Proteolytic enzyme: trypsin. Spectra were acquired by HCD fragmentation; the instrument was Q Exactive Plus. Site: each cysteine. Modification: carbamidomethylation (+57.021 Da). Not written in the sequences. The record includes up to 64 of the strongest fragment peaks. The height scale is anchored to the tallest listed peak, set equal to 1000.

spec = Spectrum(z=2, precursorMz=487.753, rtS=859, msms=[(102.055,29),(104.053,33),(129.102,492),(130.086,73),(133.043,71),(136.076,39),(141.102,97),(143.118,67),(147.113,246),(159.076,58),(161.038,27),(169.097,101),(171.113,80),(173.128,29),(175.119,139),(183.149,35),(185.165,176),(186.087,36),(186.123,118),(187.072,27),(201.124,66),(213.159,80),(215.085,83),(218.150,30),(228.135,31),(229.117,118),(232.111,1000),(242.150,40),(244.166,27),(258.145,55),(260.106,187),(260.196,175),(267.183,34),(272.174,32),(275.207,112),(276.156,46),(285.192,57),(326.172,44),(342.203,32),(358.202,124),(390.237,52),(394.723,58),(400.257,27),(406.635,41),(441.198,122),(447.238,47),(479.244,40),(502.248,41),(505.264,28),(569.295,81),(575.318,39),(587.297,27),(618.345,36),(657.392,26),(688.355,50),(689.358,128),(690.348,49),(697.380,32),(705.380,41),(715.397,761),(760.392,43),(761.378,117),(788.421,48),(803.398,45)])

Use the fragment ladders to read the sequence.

The precursor ion (m/z 487.753, charge 2+) has a neutral mass of 973.491 Da.

y-ion series, C-terminus onward, starting at 19.018 (water plus a proton):
y1 147.113: +128.095 = K
y2 275.207: +128.094 = K
y3 390.237: +115.030 = D
y4 505.264: +115.027 = D
y5 618.345: +113.081 = L/I
y6 715.397: +97.052 = P
Mass difference, last y ion to MH+: 259.10 = a gap consistent with C(+57.02) + V, or M + Q

Combined: <gap 259.10>PLDDKK. These steps give only the mass of each gap. L is written for L/I.

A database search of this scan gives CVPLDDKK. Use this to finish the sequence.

Gap 259.10 -> C[Carbamidomethyl]V (259.099)
Calculated mass 973.490 Da; observed 973.491 Da.

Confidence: high
Fragment annotation:
mz,ion
147.113,y1
275.207,y2
390.237,y3
505.264,y4
618.345,y5
715.397,y6
358.202,y6²⁺
260.106,b2
129.102,y1-H2O
130.086,y1-NH3
697.380,y6-H2O
133.043,a1
232.111,a2
479.244,p-NH3²⁺
201.124,internal-LD-CO
229.117,internal-LD
326.172,internal-PLD
441.198,internal-PLDD
569.295,internal-PLDDK